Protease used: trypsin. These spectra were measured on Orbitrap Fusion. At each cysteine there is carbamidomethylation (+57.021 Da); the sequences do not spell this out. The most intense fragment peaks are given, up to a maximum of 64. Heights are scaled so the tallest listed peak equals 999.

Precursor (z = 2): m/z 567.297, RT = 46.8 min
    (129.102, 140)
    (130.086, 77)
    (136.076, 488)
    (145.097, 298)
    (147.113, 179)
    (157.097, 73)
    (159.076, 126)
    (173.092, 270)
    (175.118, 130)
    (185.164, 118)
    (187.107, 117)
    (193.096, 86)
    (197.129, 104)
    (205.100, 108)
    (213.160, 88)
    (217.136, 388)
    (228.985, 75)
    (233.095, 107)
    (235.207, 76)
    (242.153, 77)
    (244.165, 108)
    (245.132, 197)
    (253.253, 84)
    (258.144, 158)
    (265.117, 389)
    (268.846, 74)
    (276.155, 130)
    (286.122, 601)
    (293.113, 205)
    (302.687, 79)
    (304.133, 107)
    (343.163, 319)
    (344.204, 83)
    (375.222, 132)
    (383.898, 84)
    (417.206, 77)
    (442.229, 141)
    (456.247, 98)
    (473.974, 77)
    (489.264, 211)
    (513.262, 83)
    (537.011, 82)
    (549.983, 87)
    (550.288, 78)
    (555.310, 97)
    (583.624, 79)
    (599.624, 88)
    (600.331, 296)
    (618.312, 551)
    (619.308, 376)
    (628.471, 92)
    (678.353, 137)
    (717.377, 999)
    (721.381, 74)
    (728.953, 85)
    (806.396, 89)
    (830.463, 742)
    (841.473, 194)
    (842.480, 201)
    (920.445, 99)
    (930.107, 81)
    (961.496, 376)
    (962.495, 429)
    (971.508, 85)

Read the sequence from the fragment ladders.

The precursor sits at m/z 567.297 with charge 2+, so the neutral mass is 1132.579 Da.

y ladder from the C-terminus, baseline water + proton = 19.018:
y1 147.113: +128.095 = K
y2 276.155: +129.042 = E
y3 375.222: +99.067 = V
y4 489.264: +114.042 = N
y5 618.312: +129.048 = E
y6 717.377: +99.065 = V
y7 830.463: +113.086 = L/I
y8 961.496: +131.033 = M
Intact peptide (MH+) less the final y ion: 172.09 = maybe A + T; order not shown

b series, reading in from the N-terminus, initial value a proton (1.007):
b2 173.092: +172.085 = maybe A + T; order not shown
b3 304.133: +131.041 = M

Together the steps give [172.085]MLVENVEK, with each open stretch written as its mass. I and L are not distinguished.

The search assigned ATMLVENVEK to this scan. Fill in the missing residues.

Gap 172.085 -> AT (172.085)
The whole peptide comes to 1132.580 Da, against 1132.579 measured.

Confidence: very strong
Peak labels: [(717.377, "y6"), (830.463, "y7"), (286.122, "b3-H2O"), (618.312, "y5"), (962.495, "y8 iso1"), (217.136, "internal ML-CO"), (961.496, "y8"), (343.163, "internal VEN"), (145.097, "a2"), (173.092, "b2"), (489.264, "y4"), (245.132, "internal ML"), (147.113, "y1"), (258.144, "y2-H2O"), (442.229, "internal VENV"), (129.102, "y1-H2O"), (375.222, "y3"), (276.155, "y2"), (185.164, "internal LV-CO"), (205.100, "internal TM-CO"), (233.095, "internal TM"), (304.133, "b3"), (456.247, "internal LVEN"), (213.160, "internal LV"), (130.086, "y1-NH3")]